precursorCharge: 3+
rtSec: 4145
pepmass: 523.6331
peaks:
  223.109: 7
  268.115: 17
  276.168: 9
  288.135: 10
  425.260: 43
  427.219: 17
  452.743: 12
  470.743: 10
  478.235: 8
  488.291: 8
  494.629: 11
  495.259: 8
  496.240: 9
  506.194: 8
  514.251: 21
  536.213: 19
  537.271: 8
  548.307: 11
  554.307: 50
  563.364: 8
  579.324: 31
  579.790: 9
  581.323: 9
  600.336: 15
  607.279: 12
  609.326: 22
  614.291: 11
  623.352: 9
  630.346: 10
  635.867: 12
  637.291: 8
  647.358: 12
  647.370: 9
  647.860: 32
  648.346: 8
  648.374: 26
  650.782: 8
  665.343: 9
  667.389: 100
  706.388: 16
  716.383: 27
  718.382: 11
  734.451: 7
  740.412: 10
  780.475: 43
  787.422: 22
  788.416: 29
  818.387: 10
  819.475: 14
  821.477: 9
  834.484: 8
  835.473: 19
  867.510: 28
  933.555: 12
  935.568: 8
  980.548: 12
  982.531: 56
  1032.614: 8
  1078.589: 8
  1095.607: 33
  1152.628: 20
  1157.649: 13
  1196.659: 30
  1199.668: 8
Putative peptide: FKPTIDSIIEHLR
Chance of being right: 99%
Elemental formula: C72H117N19O20; Mass error: +3.3 ppm; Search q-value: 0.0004; Measured neutral mass: 1567.877 Da; Termini: one end was not made by the enzyme
Fragment ions: {"276.168": "b2", "425.260": "y3", "427.219": "int. PTID", "514.251": "int. PTIDS", "537.271": "y4-NH3", "548.307": "y9^2+", "554.307": "y4", "647.358": "y11^2+", "667.389": "y5", "780.475": "y6", "867.510": "y7", "982.531": "y8", "1078.589": "y9-NH3", "1095.607": "y9", "1196.659": "y10"}

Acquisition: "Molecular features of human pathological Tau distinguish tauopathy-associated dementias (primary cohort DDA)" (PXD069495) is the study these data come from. Species: Homo sapiens. Conditions of this sample: material: cerebral cortex; clinical group: chronic traumatic encephalopathy; extract: sarkosyl-insoluble fraction. Peptides were produced with trypsin as the protease. Acquired on timsTOF Pro.